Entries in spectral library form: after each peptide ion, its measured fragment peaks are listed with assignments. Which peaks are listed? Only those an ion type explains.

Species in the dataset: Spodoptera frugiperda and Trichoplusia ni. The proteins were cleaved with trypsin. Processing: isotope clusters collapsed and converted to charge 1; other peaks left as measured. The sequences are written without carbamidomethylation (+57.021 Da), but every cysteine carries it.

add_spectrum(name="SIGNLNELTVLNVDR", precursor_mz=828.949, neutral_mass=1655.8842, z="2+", msms=[
    (172.071, 99, "GN internal"),
    (173.129, 523, "a_2"),
    (175.119, 261, "y_1"),
    (200.139, 297, "NL-CO internal"),
    (201.124, 240, "b_2"),
    (228.135, 269, "NL internal"),
    (285.156, 66, "IGN internal"),
    (290.147, 54, "y_2"),
    (355.160, 61, "b_4-NH3"),
    (372.187, 168, "b_4"),
    (468.247, 56, "b_5-NH3"),
    (485.265, 66, "b_5"),
    (503.257, 240, "y_4"),
    (616.345, 488, "y_5"),
    (715.412, 250, "y_6"),
    (816.457, 999, "y_7"),
    (929.540, 890, "y_8"),
    (1058.585, 669, "y_9"),
    (1172.627, 973, "y_10"),
    (1285.720, 412, "y_11"),
    (1456.771, 502, "y_13")
])
Match probability: 99%